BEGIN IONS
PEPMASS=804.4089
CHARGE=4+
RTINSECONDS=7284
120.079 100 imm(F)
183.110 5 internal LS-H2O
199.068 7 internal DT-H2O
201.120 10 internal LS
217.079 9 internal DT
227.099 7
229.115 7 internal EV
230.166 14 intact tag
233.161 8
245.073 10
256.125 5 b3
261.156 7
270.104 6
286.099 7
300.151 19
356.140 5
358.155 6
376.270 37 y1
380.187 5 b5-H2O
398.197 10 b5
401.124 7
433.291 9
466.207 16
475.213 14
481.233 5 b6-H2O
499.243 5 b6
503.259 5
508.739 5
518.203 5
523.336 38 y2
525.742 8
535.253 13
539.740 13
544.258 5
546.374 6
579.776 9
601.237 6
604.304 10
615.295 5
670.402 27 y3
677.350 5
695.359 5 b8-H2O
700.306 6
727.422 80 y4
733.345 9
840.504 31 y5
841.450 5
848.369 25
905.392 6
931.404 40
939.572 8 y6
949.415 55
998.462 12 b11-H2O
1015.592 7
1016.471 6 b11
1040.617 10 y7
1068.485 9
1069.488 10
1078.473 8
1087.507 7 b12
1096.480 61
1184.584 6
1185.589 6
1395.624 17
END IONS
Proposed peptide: TGPAATTLSDTAAAESLVDSSEVTVIGFFK(+229.16)
Certainty: 0.90
PTMs: a TMT 6/10/11-plex tag on K30
Molecular formula: C139[13C]4H229N32[15N]O50
Theoretical neutral mass: 3213.6496 Da
Backbone bonds with an ion: 12 of 29
Protein: Protein disulfide-isomerase (P4hb, P09103)
Order not fixed by the main ion series: T1-P3, T7-T11, A13-V23

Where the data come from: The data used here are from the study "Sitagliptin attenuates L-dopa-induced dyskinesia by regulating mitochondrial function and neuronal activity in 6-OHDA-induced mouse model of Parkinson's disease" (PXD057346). Source species: Mus musculus. Conditions of this sample: run type: fraction series; material: striatum; mixed conditions: vehicle + L-dopa and sitagliptin + L-dopa; fraction: fraction 05. Protein digestion was performed with trypsin. The instrument was Orbitrap Exploris 240, and the fragmentation method was HCD.